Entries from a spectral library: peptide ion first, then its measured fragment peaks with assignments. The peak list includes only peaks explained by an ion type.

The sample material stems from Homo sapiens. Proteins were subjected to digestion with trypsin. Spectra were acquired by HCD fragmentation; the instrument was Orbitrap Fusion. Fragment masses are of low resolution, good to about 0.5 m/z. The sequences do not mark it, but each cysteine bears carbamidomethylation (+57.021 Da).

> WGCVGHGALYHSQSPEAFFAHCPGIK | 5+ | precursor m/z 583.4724
120.15	999	immonium F
129.18	147	y1-H2O
130.15	259	y1-NH3
147.17	259	y1
159.08	531	immonium W
356.31	254	y6²⁺
414.39	350	y4
557.34	137	y5-NH3
574.41	599	y5
575.33	189	y5 isotope
589.97	164	b16³⁺
663.55	137	b12²⁺
687.63	133	y12²⁺
711.41	300	y6
782.49	290	y7
819.78	183	b15²⁺
838.60	138	y15²⁺
884.19	159	b16²⁺
929.50	281	y8
1076.51	130	y9
Conf.: 0.99